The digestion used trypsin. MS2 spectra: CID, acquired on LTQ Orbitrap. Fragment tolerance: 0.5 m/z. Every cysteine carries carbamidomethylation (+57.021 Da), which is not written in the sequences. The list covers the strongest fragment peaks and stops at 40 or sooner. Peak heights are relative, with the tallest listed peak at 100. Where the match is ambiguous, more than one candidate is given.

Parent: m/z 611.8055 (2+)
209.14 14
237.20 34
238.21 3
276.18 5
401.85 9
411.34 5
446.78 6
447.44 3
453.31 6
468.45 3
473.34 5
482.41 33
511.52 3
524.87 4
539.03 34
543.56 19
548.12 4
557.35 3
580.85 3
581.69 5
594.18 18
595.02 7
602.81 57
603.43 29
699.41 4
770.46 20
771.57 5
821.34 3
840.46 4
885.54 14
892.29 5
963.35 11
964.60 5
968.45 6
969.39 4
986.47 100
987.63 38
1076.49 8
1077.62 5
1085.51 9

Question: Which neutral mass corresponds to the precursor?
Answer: Computed: 1221.596 Da. Method: (m/z − 1.00728) × 2.

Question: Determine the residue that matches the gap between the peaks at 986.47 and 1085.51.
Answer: They sit 99.04 apart, and that matches valine (V) (residue mass 99.07).

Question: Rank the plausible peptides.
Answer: HVTDACHAALK
Estimated confidence: almost certain

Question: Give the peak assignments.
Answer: 209.14 (a(2)); 237.20 (b(2)); 453.31 (b(4)); 482.41 (b(9)++); 539.03 (b(10)++ or y(5)); 543.56 (y(10)++); 602.81 (parent-H2O++); 699.41 (y(6)); 770.46 (y(7)); 771.57 (y(7) 13C); 821.34 (b(7)); 885.54 (y(8)); 892.29 (b(8)); 963.35 (b(9)); 968.45 (y(9)-H2O); 986.47 (y(9)); 987.63 (y(9) 13C); 1076.49 (b(10)); 1077.62 (b(10) 13C); 1085.51 (y(10))